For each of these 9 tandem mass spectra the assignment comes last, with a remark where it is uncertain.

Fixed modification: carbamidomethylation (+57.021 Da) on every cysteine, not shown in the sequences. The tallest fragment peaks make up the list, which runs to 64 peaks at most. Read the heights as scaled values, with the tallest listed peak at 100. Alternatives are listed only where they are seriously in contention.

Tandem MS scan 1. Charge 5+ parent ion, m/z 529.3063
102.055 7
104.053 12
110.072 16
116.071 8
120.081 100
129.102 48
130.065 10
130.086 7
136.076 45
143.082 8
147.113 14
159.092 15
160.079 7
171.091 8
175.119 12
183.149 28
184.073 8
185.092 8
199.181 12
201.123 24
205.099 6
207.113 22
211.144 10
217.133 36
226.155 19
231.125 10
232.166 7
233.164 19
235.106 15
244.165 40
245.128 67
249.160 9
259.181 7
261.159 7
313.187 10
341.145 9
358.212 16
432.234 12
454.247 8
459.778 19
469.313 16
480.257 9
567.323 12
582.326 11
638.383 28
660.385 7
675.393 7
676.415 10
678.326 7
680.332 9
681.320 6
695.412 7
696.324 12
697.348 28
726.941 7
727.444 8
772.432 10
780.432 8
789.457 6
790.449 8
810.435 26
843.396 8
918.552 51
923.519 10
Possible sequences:
1. DIKPENILFSPIPFIPSKHPKPK (confidence 0.90)
Matched peaks: {"120.081": "imm(F)", "918.552": "y8", "129.102": "y1-H2O", "244.165": "y2", "638.383": "y11^2", "697.348": "b6", "810.435": "b7", "201.123": "a2", "226.155": "y2-H2O", "459.778": "y8^2", "110.072": "imm(H)", "469.313": "y4", "358.212": "internal-IPF", "147.113": "y1", "313.187": "internal-PSK", "923.519": "b8", "680.332": "b6-NH3", "341.145": "internal-PEN", "675.393": "internal-PSKHPK", "130.086": "y1-NH3", "102.055": "imm(E)"}

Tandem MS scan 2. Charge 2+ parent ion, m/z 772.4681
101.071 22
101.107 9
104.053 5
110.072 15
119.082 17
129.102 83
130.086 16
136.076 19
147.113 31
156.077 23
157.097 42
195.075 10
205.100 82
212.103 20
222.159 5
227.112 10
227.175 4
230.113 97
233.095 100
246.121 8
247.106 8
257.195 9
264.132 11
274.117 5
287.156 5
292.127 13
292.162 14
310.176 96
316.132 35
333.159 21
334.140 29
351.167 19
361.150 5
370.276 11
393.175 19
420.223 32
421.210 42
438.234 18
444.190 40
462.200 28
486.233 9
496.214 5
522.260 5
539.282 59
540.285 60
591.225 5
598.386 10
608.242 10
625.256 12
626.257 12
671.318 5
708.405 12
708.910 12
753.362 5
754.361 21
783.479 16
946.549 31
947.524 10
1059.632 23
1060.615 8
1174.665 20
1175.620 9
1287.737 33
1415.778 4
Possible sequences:
1. KKLDLYANVRPVK (confidence 0.99)
Matched peaks: {"129.102": "y1-H2O", "1287.737": "y11", "147.113": "y1", "946.549": "b8", "1059.632": "y9", "1174.665": "y10", "136.076": "imm(Y)", "130.086": "y1-NH3", "783.479": "y7", "370.276": "b3", "598.386": "b5", "257.195": "b2", "101.107": "a1"}

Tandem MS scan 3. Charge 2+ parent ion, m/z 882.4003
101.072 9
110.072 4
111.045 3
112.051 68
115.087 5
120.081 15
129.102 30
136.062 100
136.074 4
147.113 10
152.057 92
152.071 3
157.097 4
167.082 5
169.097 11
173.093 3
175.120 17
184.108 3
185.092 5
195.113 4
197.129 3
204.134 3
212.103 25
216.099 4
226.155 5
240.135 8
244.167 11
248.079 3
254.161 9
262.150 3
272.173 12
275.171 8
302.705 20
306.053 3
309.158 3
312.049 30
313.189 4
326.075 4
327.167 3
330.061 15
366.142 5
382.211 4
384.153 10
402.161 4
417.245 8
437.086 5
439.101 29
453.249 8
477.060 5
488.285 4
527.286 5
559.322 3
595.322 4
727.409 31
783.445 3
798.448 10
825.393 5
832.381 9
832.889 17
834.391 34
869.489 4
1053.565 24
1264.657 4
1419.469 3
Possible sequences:
1. S(+79.97)ASSSPNPSAAPAAAAAAGK (confidence 0.60)
2. SASSS(+79.97)PNPSAAPAAAAAAGK (confidence 0.20)
3. SAS(+79.97)SSPNPSAAPAAAAAAGK (confidence 0.15)
4. SASS(+79.97)SPNPSAAPAAAAAAGK (confidence 0.05)
Matched peaks (top candidate): {"727.409": "y9", "129.102": "y1-H2O", "1053.565": "y13", "798.448": "y10", "147.113": "y1", "417.245": "y5", "275.171": "y3", "527.286": "y13^2", "869.489": "y11", "1264.657": "y15", "326.075": "b3", "488.285": "y6", "402.161": "b5-H3PO4", "204.134": "y2", "559.322": "y7"}

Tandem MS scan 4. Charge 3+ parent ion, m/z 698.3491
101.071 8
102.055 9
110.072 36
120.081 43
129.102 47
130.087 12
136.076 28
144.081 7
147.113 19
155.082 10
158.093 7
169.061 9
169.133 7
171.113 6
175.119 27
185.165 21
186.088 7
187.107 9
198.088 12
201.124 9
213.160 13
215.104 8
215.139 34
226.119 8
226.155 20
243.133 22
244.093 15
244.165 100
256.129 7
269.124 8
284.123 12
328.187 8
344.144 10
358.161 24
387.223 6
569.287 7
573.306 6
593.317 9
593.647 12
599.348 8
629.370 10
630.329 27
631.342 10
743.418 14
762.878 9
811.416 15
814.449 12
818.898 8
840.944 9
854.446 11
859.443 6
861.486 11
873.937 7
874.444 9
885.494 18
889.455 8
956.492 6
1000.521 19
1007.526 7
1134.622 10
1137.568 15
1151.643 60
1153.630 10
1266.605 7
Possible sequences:
1. IEDVIEQEHDAALGNGGLGR (confidence 0.99)
Matched peaks: {"110.072": "imm(H)", "215.139": "a2", "630.329": "y7", "175.119": "y1", "358.161": "b3", "243.133": "b2", "1000.521": "y11", "885.494": "y10", "1137.568": "y12", "743.418": "y8", "814.449": "y9", "344.144": "internal-EDV", "102.055": "imm(E)", "818.898": "y16^2", "328.187": "internal-DVI", "101.071": "imm(Q)", "158.093": "y1-NH3", "1266.605": "y13", "569.287": "y12^2", "573.306": "y6", "859.443": "y17-H2O^2"}

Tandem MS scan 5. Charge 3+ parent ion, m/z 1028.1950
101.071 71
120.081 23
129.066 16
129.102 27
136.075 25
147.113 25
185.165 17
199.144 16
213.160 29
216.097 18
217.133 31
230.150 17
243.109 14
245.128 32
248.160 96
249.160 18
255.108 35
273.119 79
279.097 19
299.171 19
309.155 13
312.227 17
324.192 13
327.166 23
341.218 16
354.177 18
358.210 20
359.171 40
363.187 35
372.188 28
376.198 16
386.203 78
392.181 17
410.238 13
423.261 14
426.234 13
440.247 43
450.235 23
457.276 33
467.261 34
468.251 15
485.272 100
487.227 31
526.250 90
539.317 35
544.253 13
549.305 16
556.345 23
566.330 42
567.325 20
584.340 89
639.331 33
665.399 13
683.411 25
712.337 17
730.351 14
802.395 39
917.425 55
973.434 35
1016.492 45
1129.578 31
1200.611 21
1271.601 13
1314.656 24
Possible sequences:
1. GSQLVVVPFNQGSVQDINALVDYIYDTK (confidence 0.99)
Matched peaks: {"485.272": "b5", "248.160": "y2", "526.250": "y4", "584.340": "b6", "273.119": "b3", "386.203": "b4", "101.071": "imm(Q)", "917.425": "y7", "1016.492": "y8", "566.330": "b6-H2O", "359.171": "internal-PFN", "802.395": "y6", "363.187": "y3", "255.108": "b3-H2O", "467.261": "b5-H2O", "457.276": "a5", "639.331": "y5", "245.128": "internal-PF", "487.227": "internal-PFNQ", "217.133": "internal-PF-CO", "1129.578": "y9", "213.160": "internal-LV", "372.188": "internal-QGSV", "129.102": "y1-H2O", "136.075": "imm(Y)", "147.113": "y1", "683.411": "b7", "1314.656": "y11", "556.345": "a6", "120.081": "imm(F)", "1200.611": "y10", "358.210": "a4", "299.171": "internal-INA", "279.097": "internal-DY", "216.097": "internal-SQ", "312.227": "internal-LVV", "230.150": "y2-H2O", "392.181": "internal-DYI", "185.165": "internal-LV-CO", "199.144": "internal-VV", "341.218": "internal-QLV", "243.109": "internal-NQ", "544.253": "internal-PFNQG", "665.399": "b7-H2O"}

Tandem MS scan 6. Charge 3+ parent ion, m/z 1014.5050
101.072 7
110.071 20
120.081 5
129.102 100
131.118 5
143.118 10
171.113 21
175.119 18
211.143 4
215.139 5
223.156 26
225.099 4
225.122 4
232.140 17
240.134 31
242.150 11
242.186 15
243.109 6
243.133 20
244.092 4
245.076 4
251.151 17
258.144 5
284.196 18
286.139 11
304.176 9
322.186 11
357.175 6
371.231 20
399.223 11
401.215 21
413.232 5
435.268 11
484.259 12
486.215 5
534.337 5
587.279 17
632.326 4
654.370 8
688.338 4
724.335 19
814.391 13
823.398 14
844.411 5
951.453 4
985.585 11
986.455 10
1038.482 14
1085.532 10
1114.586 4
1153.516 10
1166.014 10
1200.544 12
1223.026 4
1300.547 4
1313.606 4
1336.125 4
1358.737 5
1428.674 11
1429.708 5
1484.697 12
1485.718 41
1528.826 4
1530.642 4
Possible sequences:
1. LKELIDSQNLDLEETFDSHCGIAHTR (confidence 0.90)
Matched peaks: {"110.071": "imm(H)", "371.231": "b3", "175.119": "y1", "242.186": "b2", "1038.482": "y9", "814.391": "y7", "484.259": "y4", "1153.516": "y10", "654.370": "y6", "101.072": "imm(Q)", "120.081": "imm(F)", "413.232": "y3", "951.453": "y8", "1223.026": "y21^2", "1336.125": "y23^2"}

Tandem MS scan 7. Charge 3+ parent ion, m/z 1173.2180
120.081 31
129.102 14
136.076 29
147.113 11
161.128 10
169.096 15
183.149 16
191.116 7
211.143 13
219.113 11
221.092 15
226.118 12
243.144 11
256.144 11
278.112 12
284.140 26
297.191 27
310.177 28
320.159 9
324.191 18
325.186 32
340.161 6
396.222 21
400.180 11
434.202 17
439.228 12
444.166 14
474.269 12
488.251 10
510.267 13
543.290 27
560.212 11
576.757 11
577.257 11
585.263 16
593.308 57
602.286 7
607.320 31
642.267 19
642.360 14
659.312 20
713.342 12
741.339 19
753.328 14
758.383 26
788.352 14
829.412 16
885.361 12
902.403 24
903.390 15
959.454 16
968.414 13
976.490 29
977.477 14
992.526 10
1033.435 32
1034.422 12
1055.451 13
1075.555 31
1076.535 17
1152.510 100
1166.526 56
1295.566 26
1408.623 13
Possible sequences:
1. VGYNPAGVAFVPISGFNGDNM(+15.99)LEPSTNCPWYK (confidence 0.90)
Matched peaks: {"1152.510": "y9", "593.308": "y4", "325.186": "internal-PAGV", "1075.555": "b11", "120.081": "imm(F)", "976.490": "b10", "136.076": "imm(Y)", "310.177": "y2", "543.290": "internal-PAGVAF", "758.383": "b8", "284.140": "internal-PW", "396.222": "internal-PAGVA", "659.312": "b7", "434.202": "b4", "959.454": "b10-NH3", "183.149": "internal-PI-CO", "829.412": "b9", "585.263": "b6-NH3", "221.092": "internal-GY", "169.096": "internal-PA", "129.102": "a2", "753.328": "y5", "444.166": "internal-CPW", "1055.451": "y8", "968.414": "y7", "211.143": "internal-PI", "226.118": "internal-PAG", "278.112": "internal-YN", "256.144": "internal-PW-CO", "577.257": "y9^2+i", "147.113": "y1", "560.212": "internal-PSTNC", "576.757": "y9^2", "400.180": "internal-PSTN", "219.113": "internal-AF", "320.159": "b3", "191.116": "internal-AF-CO", "602.286": "b6", "340.161": "internal-NPAG"}

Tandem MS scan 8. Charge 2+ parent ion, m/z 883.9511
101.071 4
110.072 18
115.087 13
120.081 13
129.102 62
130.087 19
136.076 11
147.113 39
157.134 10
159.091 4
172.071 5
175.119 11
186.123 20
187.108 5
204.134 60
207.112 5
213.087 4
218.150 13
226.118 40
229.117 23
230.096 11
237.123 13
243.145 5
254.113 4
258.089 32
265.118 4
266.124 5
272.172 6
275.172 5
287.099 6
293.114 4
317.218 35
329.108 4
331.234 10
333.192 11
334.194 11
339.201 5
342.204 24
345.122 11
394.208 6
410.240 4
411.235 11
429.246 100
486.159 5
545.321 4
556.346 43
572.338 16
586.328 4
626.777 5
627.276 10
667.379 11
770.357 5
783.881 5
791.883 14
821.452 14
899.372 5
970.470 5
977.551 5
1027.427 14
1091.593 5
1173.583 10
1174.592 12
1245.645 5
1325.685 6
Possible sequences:
1. LAPCSFNGVHQPQIAK (confidence 0.99)
Matched peaks: {"129.102": "y1-H2O", "556.346": "y5", "147.113": "y1", "130.087": "y1-NH3", "110.072": "imm(H)", "821.452": "y7", "791.883": "y14^2", "120.081": "imm(F)", "218.150": "y2", "345.122": "internal-PCS", "667.379": "y6-NH3", "157.134": "a2", "331.234": "y3", "1325.685": "y12", "339.201": "internal-PQI", "977.551": "y9", "1091.593": "y10", "101.071": "imm(Q)", "410.240": "internal-PQIA"}

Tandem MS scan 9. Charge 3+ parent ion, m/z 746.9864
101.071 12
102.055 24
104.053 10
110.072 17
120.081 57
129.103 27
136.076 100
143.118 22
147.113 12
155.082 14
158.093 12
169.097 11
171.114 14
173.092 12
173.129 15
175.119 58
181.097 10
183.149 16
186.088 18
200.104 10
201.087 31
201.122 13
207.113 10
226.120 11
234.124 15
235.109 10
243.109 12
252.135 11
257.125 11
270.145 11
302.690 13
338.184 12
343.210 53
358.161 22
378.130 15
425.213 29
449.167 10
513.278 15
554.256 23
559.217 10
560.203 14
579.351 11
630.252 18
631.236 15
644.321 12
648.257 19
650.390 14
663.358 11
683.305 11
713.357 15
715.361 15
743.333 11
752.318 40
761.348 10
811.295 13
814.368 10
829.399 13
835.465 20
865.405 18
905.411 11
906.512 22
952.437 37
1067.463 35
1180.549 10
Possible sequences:
1. QAFDDAIAELDSLS(+79.97)EESYR (confidence 0.99)
Matched peaks: {"136.076": "imm(Y)", "175.119": "y1", "120.081": "imm(F)", "752.318": "y6-H3PO4", "952.437": "y8-H3PO4", "1067.463": "y9-H3PO4", "201.087": "internal-AE", "425.213": "y3", "102.055": "imm(E)", "554.256": "y4", "358.161": "internal-ELD", "648.257": "b6", "630.252": "b6-H2O", "865.405": "y7-H3PO4", "173.129": "internal-SL-CO", "378.130": "internal-FDD", "631.236": "b6-NH3", "560.203": "b5-NH3", "201.122": "internal-SL", "338.184": "y2", "101.071": "a1", "158.093": "y1-NH3", "173.092": "internal-AE-CO", "683.305": "y5", "743.333": "b7-H2O", "559.217": "b5-H2O", "814.368": "b8-H2O", "1180.549": "y10-H3PO4", "200.104": "b2", "449.167": "internal-AFDD", "761.348": "b7"}

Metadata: Taxonomy: Neurospora crassa. Protease used: trypsin. Source instrument: Q Exactive.